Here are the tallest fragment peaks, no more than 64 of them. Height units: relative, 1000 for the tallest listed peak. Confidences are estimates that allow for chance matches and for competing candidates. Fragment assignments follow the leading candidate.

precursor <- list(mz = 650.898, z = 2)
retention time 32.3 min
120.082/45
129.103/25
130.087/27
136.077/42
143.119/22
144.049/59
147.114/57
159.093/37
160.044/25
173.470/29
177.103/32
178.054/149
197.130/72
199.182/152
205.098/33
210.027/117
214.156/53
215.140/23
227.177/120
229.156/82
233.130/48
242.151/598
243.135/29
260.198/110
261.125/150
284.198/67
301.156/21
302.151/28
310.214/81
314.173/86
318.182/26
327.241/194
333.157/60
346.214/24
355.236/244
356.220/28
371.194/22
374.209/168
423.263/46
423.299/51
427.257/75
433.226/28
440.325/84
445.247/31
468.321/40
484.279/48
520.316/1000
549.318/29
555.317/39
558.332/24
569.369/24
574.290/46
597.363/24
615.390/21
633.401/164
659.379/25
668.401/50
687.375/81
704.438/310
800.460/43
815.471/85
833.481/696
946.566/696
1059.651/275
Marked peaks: y1 +K = 147.114 | y2 +I = 260.198 | y3 +Y = 423.263 | y4 +P = 520.316 | y5 +L = 633.401 | y6 +A = 704.438 | y7 +E = 833.481 | y8 +L = 946.566 | y9 +L = 1059.651 | b3 +AGI = 242.151 | b4 +L = 355.236 | b5 +L = 468.321 | b6 +E = 597.363 | b7 +A = 668.401 | y1-H2O = 129.103 | y1-NH3 = 130.087 | y7-H2O = 815.471 | a3 = 214.156 | a4 = 327.241 | a5 = 440.325 | a6 = 569.369 | IL-CO internal = 199.182 | LE-CO internal = 215.140 | IL internal = 227.177 | PY-CO internal = 233.130 | LE internal = 243.135 | PY internal = 261.125 | GIL internal = 284.198 | LEA internal = 314.173 | LLE internal = 356.220 | LPY internal = 374.209 | LLEA internal = 427.257 | ALPY internal = 445.247 | imm Y = 136.077
Candidates:
  AGILLEALPYIK, 0.99
Mods: none
Elemental formula: C63H105N13O16
Theoretical neutral mass: 1299.7802 Da
Bond coverage: 9 of 11
Protein match: Acetylglutamate kinase (argB, Q1PX84)
Position in protein: 31-42
Protein's organism: Kuenenia stuttgartiensis
Neutral mass: 1299.781 Da

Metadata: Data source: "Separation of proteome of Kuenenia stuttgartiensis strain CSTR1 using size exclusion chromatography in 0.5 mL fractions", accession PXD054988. The biological source of the sample is Candidatus Kuenenia stuttgartensis. Recorded for this sample: run type: fraction series; strain: CSTR1; material: cell extract; extract: size exclusion fraction F3 (0.5 mL); fraction: F3. Digested with trypsin. Instrument and fragmentation method: Orbitrap Fusion, HCD.